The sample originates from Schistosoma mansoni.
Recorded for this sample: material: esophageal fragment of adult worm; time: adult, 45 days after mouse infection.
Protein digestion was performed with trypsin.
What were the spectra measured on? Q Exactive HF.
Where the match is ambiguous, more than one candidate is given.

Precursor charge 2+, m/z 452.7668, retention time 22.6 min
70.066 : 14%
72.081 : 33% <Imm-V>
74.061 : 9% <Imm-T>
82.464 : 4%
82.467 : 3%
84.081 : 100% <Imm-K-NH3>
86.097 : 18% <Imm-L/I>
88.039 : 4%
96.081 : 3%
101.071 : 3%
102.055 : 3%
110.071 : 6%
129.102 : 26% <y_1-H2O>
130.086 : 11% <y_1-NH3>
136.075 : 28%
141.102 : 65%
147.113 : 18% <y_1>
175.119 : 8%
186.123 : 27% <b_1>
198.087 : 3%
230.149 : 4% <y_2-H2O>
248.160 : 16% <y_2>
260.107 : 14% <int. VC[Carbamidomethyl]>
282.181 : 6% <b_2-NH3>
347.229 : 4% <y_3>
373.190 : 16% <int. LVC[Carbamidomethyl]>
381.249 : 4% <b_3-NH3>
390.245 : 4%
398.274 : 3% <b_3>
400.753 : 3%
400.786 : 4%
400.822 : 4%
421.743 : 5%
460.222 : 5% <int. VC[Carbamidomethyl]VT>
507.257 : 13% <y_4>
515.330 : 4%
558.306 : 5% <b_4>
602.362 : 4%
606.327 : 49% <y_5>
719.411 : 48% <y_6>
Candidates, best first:
- [Carbamidomethyl]-KLVC[Carbamidomethyl]VTK: fairly confident, 90%
Mass error: -2.3 ppm | Bond coverage: 6 of 6 | Residues whose order the peaks leave open: none